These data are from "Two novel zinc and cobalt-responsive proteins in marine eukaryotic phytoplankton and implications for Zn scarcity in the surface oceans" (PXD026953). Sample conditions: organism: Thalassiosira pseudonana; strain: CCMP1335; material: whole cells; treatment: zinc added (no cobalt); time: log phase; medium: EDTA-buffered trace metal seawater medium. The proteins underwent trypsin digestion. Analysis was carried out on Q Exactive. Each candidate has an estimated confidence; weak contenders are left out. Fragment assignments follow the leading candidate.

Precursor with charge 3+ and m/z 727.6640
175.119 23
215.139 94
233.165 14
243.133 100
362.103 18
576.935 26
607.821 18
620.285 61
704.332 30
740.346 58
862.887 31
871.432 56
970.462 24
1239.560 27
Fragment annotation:
* 175.119 = y1
* 1239.560 = y10
* 620.285 = y10²⁺
* 704.332 = y12²⁺
* 862.887 = y15²⁺
* 243.133 = b2
* 215.139 = a2
* 362.103 = DMD internal
Ranking:
  IEVDMDAPAPTSWHNPNMR - 90%
Modifications: none
Precursor mass error: -3.5 ppm
Backbone bonds with an ion: 5 of 18
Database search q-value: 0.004
Source protein: Carbamoyl phosphate synthase arginine-specific large chain (THAPSDRAFT_40323, B8BZG0)
Observed mass: 2179.970 Da